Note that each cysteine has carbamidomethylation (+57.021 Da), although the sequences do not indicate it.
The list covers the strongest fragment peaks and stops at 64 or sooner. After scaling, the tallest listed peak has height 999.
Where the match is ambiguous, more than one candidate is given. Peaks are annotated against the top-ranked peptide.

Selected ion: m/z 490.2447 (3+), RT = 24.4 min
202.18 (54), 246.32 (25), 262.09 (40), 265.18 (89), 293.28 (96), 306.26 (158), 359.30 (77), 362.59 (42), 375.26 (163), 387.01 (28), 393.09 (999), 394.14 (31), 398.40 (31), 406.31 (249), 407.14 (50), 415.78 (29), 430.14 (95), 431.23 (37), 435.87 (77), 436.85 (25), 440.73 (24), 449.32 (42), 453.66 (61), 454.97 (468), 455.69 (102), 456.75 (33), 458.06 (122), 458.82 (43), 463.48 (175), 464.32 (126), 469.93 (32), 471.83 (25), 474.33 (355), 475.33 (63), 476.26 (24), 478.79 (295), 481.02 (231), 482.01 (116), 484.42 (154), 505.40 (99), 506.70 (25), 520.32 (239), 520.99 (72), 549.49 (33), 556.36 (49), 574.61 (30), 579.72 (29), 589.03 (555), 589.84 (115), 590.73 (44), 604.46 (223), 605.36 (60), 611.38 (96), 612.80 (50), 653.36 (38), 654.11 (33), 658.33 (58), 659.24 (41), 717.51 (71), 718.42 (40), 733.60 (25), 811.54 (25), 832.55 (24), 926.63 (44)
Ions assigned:
- 359.30: y3
- 474.33: y4
- 611.38: y5
- 306.26: y5(2+)
- 811.54: y7
- 406.31: y7(2+)
- 926.63: y8
- 520.32: y9(2+)
- 589.03: y10(2+)
- 393.09: y10(3+)
- 653.36: y11(2+)
- 293.28: b2
- 658.33: b5
- 454.97: y8-18(2+)
- 265.18: a2
- 430.14: b3 or b7(2+)
- 484.42: prec-18(3+)
- 475.33: y4 iso1
Leading candidate: YEHIDSLHDALR 99%
Modified residues: none; Elemental formula: C64H97N19O21; Calculated mass: 1467.7106 Da; Cleavages seen: 8 of 11; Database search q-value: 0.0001; Taxon: Eubacterium limosum; Order taken from the database: S6-L7, A10-R12

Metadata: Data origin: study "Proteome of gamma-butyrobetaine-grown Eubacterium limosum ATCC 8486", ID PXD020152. Sample organism: Eubacterium limosum. Experimental condition: strain: ATCC 8486; genome: CP019962.1; material: cells; treatment: gamma-butyrobetaine as growth substrate; dose: 50 mM; medium: defined anaerobic low salt medium. The protease used was trypsin. Tandem mass spectra were obtained on Orbitrap Fusion. The fragment scans are low resolution (about ±0.5 m/z).